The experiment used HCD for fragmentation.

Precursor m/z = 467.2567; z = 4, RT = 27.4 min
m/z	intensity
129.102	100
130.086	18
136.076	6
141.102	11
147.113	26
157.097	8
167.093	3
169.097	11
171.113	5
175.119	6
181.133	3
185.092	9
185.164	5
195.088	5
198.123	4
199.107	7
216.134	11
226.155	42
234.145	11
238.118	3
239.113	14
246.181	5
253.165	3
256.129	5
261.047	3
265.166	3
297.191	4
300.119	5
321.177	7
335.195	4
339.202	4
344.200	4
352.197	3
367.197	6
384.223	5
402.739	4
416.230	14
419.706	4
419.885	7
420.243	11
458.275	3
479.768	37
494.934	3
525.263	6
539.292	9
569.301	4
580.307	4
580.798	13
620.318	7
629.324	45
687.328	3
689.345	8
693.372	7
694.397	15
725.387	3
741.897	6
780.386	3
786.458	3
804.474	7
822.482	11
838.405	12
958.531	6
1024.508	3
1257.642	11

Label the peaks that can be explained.
  129.102 y1-H2O
  629.324 y12²⁺
  226.155 int. PK
  479.768 y9²⁺
  147.113 y1
  130.086 y1-NH3
  580.798 y11²⁺
  1257.642 y12
  141.102 int. PA-CO
  420.243 y4
  234.145 y2
  169.097 int. PA
  216.134 b2
  185.092 int. SP
  157.097 b3²⁺
  689.345 y7
  321.177 y3
  419.885 y12³⁺
  620.318 y12-H2O²⁺
  693.372 y13²⁺
  199.107 b2-NH3
  367.197 b4-NH3
  741.897 y14²⁺
  525.263 int. PKPSD
  958.531 y9
  384.223 b4
  300.119 int. PSD
  256.129 int. SPA
  198.123 b2-H2O
  297.191 int. APK
  569.301 int. PSDLR
  238.118 int. SPA-H2O
  494.934 y14³⁺

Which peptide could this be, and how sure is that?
{"KSPAPKPSDLRPGDVSSK": "secure, 99%"}

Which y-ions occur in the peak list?
y1, y2, y3, y4, y7, y9, y11, y12, y13 and y14.

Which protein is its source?
Caldesmon (CALD1, Q05682), residues 758 to 775.

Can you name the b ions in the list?
b2, b3 and b4.